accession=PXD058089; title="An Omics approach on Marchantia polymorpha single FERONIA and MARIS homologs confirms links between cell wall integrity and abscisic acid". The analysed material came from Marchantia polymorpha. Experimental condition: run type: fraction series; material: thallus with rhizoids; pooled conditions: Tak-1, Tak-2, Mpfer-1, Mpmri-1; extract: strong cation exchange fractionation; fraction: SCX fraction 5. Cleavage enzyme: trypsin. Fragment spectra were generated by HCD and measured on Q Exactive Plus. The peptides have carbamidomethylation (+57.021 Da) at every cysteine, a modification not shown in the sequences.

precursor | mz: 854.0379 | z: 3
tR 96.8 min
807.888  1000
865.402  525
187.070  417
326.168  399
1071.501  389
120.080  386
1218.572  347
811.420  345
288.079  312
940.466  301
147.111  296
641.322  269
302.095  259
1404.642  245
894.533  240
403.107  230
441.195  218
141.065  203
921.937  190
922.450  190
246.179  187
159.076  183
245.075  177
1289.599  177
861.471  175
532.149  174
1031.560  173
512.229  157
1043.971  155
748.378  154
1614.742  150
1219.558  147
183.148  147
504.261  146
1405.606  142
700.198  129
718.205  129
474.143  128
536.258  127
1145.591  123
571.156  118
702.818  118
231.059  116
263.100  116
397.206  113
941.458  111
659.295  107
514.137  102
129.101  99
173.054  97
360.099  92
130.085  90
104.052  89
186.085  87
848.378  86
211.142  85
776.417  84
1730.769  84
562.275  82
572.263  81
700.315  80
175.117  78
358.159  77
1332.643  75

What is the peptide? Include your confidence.
ADDGDDEIDPLDAFMEGIHEEVK (prob. 0.99)

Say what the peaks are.
807.888: y(14)++, 865.402: y(15)++, 187.070: b(2), 326.168: IDP internal, 1071.501: y(9), 120.080: imm(F), 1218.572: y(10), 811.420: y(7), 288.079: DDG internal, 940.466: y(8), 147.111: y(1), 641.322: y(5), 302.095: b(3), 1404.642: y(12), 403.107: DDGD internal, 441.195: DPLD internal, 921.937: y(16)++, 922.450: y(8)-H2O, 246.179: y(2), 159.076: a(2), 245.075: DE internal, 1289.599: y(11), 1043.971: y(18)++, 1614.742: y(14), 183.148: PL-CO internal, 504.261: y(4), 700.198: b(7)-H2O, 718.205: b(7), 474.143: b(5), 536.258: y(9)++, 571.156: b(6)-H2O, 702.818: y(12)++, 231.059: DD internal, 397.206: y(7)-H2O++, 129.101: y(1)-H2O, 173.054: DG internal, 360.099: DDE internal, 130.085: y(1)-NH3, 104.052: imm(M), 211.142: PL internal, 358.159: DEI internal

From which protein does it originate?
RNA helicase (AXG93_1175s1280, A0A176VME4), residues 101 to 123; number of other genes with the same peptide: 1.

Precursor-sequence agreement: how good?
The calculated m/z is 854.0392, so the error is -1.6 ppm.